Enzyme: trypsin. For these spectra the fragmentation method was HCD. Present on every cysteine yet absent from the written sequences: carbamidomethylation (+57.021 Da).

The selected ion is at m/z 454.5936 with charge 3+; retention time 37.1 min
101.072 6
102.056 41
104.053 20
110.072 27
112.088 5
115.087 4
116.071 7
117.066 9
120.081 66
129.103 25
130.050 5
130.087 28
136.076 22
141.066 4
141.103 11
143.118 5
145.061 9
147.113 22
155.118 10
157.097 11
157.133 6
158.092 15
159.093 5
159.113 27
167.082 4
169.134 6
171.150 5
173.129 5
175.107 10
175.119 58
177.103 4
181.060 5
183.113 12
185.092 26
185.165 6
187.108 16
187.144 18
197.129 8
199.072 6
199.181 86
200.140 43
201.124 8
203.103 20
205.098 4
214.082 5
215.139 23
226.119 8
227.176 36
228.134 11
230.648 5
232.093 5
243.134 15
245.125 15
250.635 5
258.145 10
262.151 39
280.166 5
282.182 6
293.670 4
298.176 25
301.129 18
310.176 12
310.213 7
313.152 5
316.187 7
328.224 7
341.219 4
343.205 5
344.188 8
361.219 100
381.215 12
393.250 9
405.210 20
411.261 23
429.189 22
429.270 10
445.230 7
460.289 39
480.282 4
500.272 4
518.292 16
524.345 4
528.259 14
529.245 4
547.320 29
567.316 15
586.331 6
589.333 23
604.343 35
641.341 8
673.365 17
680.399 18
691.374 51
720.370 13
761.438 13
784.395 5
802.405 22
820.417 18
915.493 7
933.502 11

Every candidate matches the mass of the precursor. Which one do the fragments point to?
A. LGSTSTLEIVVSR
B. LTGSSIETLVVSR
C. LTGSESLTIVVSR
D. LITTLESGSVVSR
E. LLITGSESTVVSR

D

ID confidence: very strong
Marked peaks: 102.056 (immonium E) | 112.088 (immonium R-NH3) | 117.066 (internal SG-CO) | 145.061 (internal SG) | 158.092 (y(1)-NH3) | 159.113 (internal SV-CO) | 175.107 (internal TT-CO) | 175.119 (y(1)) | 185.092 (internal TT-H2O) | 187.108 (internal SV) | 187.144 (internal IT-CO) | 197.129 (internal IT-H2O) | 199.181 (a(2)) | 203.103 (internal TT) | 214.082 (internal SGS-H2O) | 215.139 (internal IT) | 227.176 (b(2)) | 230.648 (y(4)^2) | 232.093 (internal SGS) | 243.134 (internal LE) | 245.125 (y(2)-NH3) | 262.151 (y(2)) | 293.670 (y(6)-H2O^2) | 298.176 (internal ITT-H2O) | 310.213 (b(3)-H2O) | 316.187 (internal ITT) | 328.224 (b(3)) | 343.205 (y(3)-H2O) | 361.219 (y(3)) | 411.261 (b(4)-H2O) | 429.270 (b(4)) | 445.230 (internal TTLE) | 460.289 (y(4)) | 524.345 (b(5)-H2O) | 547.320 (y(5)) | 586.331 (y(6)-H2O) | 604.343 (y(6)) | 673.365 (y(7)-H2O) | 691.374 (y(7)) | 802.405 (y(8)-H2O) | 820.417 (y(8)) | 915.493 (y(9)-H2O) | 933.502 (y(9))